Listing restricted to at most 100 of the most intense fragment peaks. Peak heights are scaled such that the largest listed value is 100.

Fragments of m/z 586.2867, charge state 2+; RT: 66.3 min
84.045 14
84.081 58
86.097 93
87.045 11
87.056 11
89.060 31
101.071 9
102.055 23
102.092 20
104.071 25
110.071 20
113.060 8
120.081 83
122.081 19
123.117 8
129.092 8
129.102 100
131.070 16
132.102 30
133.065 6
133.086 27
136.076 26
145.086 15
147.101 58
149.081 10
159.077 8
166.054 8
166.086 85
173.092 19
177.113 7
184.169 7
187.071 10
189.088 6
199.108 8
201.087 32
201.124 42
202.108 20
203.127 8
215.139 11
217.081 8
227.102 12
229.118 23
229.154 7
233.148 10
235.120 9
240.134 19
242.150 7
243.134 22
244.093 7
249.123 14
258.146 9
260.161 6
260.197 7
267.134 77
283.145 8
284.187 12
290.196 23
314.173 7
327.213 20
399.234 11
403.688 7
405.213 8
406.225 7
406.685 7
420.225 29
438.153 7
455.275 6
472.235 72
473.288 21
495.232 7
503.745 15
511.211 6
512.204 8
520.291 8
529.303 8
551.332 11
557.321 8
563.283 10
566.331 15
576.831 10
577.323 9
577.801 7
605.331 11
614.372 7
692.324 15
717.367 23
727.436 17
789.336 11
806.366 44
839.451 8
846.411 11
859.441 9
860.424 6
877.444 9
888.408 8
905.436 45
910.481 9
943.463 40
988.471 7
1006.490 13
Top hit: KEFSAENVTF (0.99)
Modified residues: none | Molecular formula: C53H78N12O18 | Mass error: +2.7 ppm | Explained intensity: 31% | Backbone bonds with an ion: 7 of 9 | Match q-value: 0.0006 | From protein: Regulator of G-protein signaling 14 (RGS14, O43566) | Organism: Homo sapiens | Neutral mass: 1170.559 Da
Peaks accounted for:
84.045,imm E-H2O
84.081,imm K-NH3
87.056,imm N
102.055,imm E
120.081,imm F
166.086,y1
240.134,b2-H2O
249.123,y2-H2O
258.146,b2
267.134,y2
403.688,b7^2
405.213,b3
495.232,b9-NH3^2
503.745,b9^2
563.283,b5
692.324,b6
789.336,b7-NH3
806.366,b7
877.444,a8
888.408,b8-NH3
905.436,b8
988.471,b9-H2O
1006.490,b9

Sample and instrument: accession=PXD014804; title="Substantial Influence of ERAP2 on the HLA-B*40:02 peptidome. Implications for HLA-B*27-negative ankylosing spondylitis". Material from Homo sapiens was analysed. Recorded for this sample: strain: HMy2.C1R transfected with HLA-B*40:02; material: B lymphoblastoid cells; extract: HLA class I-bound peptides (W6/32 immunoaffinity, acid elution). A protease was not used on the sample before the peptides were measured. These are HCD spectra acquired on Q Exactive.